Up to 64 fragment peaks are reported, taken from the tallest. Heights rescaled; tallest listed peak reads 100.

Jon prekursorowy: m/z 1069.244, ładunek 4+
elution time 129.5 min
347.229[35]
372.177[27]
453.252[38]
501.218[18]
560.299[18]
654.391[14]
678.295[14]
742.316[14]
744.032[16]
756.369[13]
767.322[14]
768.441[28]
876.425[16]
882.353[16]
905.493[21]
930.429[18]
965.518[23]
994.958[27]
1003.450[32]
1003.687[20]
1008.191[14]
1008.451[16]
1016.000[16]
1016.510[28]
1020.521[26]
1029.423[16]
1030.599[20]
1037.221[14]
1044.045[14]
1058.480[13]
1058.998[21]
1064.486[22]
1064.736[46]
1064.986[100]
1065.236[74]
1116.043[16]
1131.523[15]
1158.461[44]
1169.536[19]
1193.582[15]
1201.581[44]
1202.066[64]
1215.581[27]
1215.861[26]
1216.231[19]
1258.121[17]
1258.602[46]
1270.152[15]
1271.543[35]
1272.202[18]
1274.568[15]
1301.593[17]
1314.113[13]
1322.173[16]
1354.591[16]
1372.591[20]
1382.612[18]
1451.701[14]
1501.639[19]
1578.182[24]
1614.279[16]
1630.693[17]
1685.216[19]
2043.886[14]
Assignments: -
Leading candidate: not identified

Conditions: The biological source of the sample is Nematostella vectensis. Proteolytic enzyme: trypsin. The spectra come from Q Exactive, and fragmentation was by HCD.